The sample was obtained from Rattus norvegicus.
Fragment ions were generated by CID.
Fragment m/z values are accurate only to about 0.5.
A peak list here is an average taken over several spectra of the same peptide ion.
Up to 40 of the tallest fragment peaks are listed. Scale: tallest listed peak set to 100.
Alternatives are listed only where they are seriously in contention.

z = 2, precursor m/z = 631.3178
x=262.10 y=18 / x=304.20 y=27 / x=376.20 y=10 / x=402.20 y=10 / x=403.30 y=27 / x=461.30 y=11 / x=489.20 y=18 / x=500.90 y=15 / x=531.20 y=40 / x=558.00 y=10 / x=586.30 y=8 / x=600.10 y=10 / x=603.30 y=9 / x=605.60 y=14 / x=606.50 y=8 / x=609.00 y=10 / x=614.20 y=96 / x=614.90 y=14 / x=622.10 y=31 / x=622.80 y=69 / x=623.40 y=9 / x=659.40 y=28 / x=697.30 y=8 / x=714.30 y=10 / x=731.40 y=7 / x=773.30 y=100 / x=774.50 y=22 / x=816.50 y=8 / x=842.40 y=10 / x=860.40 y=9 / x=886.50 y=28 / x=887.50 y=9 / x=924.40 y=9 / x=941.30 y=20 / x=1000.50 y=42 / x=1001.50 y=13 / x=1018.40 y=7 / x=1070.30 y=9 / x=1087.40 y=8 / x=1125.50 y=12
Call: FNNLNQQVER
Probability correct: 0.99
Modifications: none
Monoisotopic mass: 1260.6211 Da
Explained intensity: 63%
Order not fixed by the main ion series: none
Peak annotations:
x=262.10 y=18 (b2) / x=304.20 y=27 (y2) / x=376.20 y=10 (b3) / x=402.20 y=10 (none) / x=403.30 y=27 (y3) / x=461.30 y=11 (a4) / x=489.20 y=18 (b4) / x=500.90 y=15 (y8^2) / x=531.20 y=40 (y4) / x=558.00 y=10 (y9^2) / x=586.30 y=8 (b5-NH3) / x=600.10 y=10 (none) / x=603.30 y=9 (b5) / x=605.60 y=14 (none) / x=606.50 y=8 (none) / x=609.00 y=10 (none) / x=614.20 y=96 (none) / x=614.90 y=14 (none) / x=622.10 y=31 (none) / x=622.80 y=69 (precursor-H2O^2) / x=623.40 y=9 (none) / x=659.40 y=28 (y5) / x=697.30 y=8 (none) / x=714.30 y=10 (b6-NH3) / x=731.40 y=7 (b6) / x=773.30 y=100 (y6) / x=774.50 y=22 (none) / x=816.50 y=8 (none) / x=842.40 y=10 (b7-NH3) / x=860.40 y=9 (none) / x=886.50 y=28 (y7) / x=887.50 y=9 (y7 isotope) / x=924.40 y=9 (none) / x=941.30 y=20 (none) / x=1000.50 y=42 (y8) / x=1001.50 y=13 (y8 isotope) / x=1018.40 y=7 (none) / x=1070.30 y=9 (none) / x=1087.40 y=8 (b9) / x=1125.50 y=12 (none)